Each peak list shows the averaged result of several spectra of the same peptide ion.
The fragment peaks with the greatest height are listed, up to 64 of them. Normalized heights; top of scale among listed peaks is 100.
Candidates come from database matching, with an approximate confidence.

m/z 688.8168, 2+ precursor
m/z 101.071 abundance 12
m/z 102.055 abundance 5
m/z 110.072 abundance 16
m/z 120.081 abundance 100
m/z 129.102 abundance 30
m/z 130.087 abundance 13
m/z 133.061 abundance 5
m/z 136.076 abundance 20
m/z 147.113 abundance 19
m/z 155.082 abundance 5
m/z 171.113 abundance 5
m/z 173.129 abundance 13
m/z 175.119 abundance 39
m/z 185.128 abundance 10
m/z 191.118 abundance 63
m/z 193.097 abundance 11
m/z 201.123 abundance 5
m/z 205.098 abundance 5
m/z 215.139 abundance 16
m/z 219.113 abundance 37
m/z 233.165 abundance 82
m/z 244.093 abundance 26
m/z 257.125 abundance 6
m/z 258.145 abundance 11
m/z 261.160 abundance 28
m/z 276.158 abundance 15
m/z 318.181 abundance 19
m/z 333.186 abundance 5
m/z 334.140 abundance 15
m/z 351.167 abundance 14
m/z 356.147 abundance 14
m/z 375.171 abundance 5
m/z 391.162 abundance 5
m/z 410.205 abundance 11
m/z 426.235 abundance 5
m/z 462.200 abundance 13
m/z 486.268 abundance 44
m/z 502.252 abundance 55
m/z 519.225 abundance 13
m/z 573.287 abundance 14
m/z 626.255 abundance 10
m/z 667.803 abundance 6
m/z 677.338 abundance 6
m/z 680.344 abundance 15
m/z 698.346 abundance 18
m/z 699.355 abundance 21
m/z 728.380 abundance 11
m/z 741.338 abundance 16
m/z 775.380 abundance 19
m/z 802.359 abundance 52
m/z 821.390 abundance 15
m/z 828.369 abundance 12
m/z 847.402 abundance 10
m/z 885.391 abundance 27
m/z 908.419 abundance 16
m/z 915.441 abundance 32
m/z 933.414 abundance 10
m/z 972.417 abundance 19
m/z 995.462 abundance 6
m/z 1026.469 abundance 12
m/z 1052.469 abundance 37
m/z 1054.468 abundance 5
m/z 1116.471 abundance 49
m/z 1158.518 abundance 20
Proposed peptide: LFGSSGSGNFM[Oxidation]TR - confident
Molecular formula: C58H89N17O20S
Monoisotopic mass: 1375.6190 Da
Matched intensity: 37%
Protein match: Protein-export membrane protein SecG (secG, P0AG99)
Protein positions: 42-54
Organism: Escherichia coli
Order taken from the database: L1-F2, G8-T12
Fragment ions: 175.12 (y(1)) | 741.34 (y(6)) | 828.37 (y(7)) | 885.39 (y(8)) | 972.42 (y(9)) | 1116.47 (y(11)) | 261.16 (b(2)) | 318.18 (b(3)) | 677.34 (y(6)-CH4SO) | 821.39 (y(8)-CH4SO) | 908.42 (y(9)-CH4SO) | 995.46 (y(10)-CH4SO) | 1052.47 (y(11)-CH4SO) | 233.17 (a(2)) | 120.08 (imm F)

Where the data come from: Taxon: Escherichia coli. Dissociation method: HCD.